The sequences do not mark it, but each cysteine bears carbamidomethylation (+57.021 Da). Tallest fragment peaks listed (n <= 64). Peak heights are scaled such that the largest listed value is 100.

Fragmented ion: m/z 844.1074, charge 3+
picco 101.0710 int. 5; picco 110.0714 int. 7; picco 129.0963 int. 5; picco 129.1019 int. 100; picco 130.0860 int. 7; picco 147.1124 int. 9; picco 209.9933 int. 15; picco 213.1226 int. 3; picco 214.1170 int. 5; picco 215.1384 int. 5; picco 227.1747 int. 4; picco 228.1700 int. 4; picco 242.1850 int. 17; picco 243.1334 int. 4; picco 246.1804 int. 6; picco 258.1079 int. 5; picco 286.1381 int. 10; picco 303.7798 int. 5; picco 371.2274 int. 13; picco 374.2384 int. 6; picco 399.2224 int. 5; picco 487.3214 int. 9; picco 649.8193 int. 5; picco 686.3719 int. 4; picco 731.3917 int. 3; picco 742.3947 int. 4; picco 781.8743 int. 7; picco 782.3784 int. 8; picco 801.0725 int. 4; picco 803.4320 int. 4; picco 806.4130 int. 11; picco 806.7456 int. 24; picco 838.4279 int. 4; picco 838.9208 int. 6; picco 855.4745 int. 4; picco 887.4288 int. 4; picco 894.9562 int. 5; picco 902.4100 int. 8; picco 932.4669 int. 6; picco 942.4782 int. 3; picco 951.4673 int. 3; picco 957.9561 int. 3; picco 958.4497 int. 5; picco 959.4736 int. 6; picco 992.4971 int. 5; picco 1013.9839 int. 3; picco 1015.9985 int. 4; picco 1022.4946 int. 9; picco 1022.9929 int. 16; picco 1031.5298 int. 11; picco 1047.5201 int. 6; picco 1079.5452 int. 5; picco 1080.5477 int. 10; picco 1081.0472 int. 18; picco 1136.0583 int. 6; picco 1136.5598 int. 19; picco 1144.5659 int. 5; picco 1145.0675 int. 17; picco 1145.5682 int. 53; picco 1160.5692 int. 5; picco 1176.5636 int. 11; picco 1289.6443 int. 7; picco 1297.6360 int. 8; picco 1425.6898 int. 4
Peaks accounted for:
| m/z | ion |
|---|---|
| 129.1019 | y1-H2O |
| 806.7456 | y20+++ iso1 |
| 1136.5598 | y19-NH3++ |
| 1081.0472 | y18++ iso1 |
| 1145.0675 | y19++ |
| 242.1850 | b2 |
| 1022.9929 | b17++ iso1 |
| 371.2274 | b3 |
| 1031.5298 | y9 |
| 806.4130 | y20+++ |
| 1080.5477 | y18++ |
| 147.1124 | y1 |
| 1022.4946 | b17++ |
| 487.3214 | y4 |
| 782.3784 | y13++ iso1 |
| 1297.6360 | y11 |
| 110.0714 | imm(H) |
| 781.8743 | y13++ |
| 130.0860 | y1-NH3 |
| 932.4669 | y8 |
| 374.2384 | y3 |
| 246.1804 | y2 |
| 959.4736 | y16++ |
| 1136.0583 | y19-H2O++ |
| 101.0710 | imm(Q) |
| 894.9562 | y15++ |
| 1160.5692 | y10 |
| 855.4745 | b7 |
| 803.4320 | y7 |
| 742.3947 | b6 |
| 1425.6898 | y12 |
| 838.4279 | y14++ |
| 228.1700 | y2-H2O |
| 1013.9839 | b17-NH3++ |
Call: IKELEELLHQHEVENSDLQVK
Est. probability: 99%
Alternatives: none
Mods: none
Calculated monoisotopic mass: 2529.3075 Da
Explained intensity: 65%

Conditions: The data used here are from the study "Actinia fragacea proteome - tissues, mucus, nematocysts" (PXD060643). The analysed material came from Actinia fragacea. enzyme=trypsin. Peptides were fragmented with HCD and the spectra were recorded on Q Exactive HF.